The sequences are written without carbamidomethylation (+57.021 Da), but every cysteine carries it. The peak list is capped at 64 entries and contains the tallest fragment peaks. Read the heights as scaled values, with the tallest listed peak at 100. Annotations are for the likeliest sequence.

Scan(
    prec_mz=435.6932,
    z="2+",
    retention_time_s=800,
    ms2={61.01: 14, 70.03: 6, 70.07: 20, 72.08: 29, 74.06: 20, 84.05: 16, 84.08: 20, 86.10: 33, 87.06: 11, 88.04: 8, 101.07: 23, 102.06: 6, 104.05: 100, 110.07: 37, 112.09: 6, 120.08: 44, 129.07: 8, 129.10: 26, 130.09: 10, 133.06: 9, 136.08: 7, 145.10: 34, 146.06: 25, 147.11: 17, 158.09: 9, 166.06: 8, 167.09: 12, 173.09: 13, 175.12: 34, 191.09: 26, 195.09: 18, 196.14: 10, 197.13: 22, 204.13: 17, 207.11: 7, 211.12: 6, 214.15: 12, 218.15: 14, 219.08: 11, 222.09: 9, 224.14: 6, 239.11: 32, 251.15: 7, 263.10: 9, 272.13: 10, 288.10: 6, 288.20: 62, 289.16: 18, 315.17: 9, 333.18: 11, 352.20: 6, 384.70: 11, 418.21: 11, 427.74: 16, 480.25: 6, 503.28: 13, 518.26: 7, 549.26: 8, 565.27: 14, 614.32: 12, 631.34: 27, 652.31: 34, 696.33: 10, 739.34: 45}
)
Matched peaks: 175.12 = y1 +R, 289.16 = y2 +N, 418.21 = y3 +E, 565.27 = y4 +F, 652.31 = y5 +S, 739.34 = y6 +S, 219.08 = b2 +MS, 158.09 = y1-NH3, 272.13 = y2-NH3, 288.10 = b3-H2O, 191.09 = a2, 84.05 = E-H2O immonium, 87.06 = N immonium, 102.06 = E immonium, 104.05 = M immonium, 112.09 = R-NH3 immonium, 120.08 = F immonium
First choice: MSSFENR
Posterior probability: 0.99
Mods: none
Elemental formula: C35H55N11O13S
Calculated monoisotopic mass: 869.3702 Da
Precursor mass error: +1.9 ppm
Matched intensity: 35%
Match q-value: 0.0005
Measured neutral mass: 869.372 Da

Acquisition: Digested with trypsin. Fragmentation mode: HCD.